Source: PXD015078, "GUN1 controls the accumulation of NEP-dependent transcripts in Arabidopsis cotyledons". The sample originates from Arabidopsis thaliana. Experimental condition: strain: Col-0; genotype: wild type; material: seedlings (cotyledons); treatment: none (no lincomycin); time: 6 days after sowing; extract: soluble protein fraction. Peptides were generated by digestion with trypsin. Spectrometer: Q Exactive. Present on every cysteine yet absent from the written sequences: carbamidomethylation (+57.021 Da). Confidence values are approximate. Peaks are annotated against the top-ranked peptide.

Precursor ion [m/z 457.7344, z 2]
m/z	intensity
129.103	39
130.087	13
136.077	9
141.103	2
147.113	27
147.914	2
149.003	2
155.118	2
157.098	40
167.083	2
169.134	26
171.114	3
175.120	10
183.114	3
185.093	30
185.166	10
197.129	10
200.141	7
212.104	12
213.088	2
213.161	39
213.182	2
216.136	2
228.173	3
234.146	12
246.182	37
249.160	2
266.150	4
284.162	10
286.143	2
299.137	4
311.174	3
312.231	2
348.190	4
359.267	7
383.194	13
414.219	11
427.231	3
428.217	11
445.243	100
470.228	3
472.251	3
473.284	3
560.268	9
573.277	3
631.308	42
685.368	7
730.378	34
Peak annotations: 147.113 = y1 +K; 234.146 = y2 +S; 348.190 = y3 +N; 445.243 = y4 +P; 560.268 = y5 +D; 631.308 = y6 +A; 730.378 = y7 +V; 414.219 = y8++ +P; 185.093 = b2 +SP; 284.162 = b3 +V; 470.228 = b5 +AD; 129.103 = y1-H2O; 130.087 = y1-NH3; 216.136 = y2-H2O; 427.231 = y4-H2O; 428.217 = y4-NH3; 167.083 = b2-H2O; 266.150 = b3-H2O; 157.098 = a2; 169.134 = internal PV-CO; 171.114 = internal VA; 197.129 = internal PV; 212.104 = internal PN; 213.088 = internal DP; 286.143 = internal VAD; 299.137 = internal PNS; 383.194 = internal PVAD
Candidate: SPVADPNSK - confident
Explained intensity: 75%; Bond coverage: 8 of 8; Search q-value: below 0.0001